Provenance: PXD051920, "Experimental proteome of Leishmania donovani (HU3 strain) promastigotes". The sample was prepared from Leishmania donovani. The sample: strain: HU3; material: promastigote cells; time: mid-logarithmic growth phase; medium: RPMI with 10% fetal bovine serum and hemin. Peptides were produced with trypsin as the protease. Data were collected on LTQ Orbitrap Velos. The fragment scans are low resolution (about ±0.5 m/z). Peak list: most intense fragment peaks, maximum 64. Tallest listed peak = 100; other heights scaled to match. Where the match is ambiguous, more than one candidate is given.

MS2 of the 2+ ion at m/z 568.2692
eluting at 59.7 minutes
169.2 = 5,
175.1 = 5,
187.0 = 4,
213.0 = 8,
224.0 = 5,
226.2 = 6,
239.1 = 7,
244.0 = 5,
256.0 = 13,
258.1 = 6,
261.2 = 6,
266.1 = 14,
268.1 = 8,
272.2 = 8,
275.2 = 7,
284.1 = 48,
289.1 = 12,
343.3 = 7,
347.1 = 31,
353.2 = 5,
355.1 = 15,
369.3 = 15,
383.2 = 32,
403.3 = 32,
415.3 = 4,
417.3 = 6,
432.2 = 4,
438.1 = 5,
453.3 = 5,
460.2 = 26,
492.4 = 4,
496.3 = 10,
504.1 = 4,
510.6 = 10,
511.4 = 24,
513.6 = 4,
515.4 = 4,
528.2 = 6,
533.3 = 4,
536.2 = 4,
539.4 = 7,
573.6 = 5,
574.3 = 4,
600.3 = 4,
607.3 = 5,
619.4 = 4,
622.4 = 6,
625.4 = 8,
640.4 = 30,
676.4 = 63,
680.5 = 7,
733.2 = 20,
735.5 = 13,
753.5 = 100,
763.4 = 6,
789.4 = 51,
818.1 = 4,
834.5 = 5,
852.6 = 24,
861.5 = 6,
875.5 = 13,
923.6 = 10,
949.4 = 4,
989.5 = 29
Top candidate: DAC(+57.02)LLC(+57.02)GAQK
Posterior probability: 0.99
Monoisotopic mass: 1134.5162 Da
Share of listed intensity explained: 35%
Backbone bonds with an ion: 7 of 9
Measured neutral mass: 1134.524 Da
Assignments:
y6: 676.4
y7: 789.4
y4: 403.3
b3: 347.1
b9: 989.5
b4: 460.2
b6: 733.2
y9++: 510.6
y2: 275.2
b8: 861.5
y2-NH3: 258.1
b2-H2O: 169.2
y8: 949.4
a4: 432.2
b2: 187.0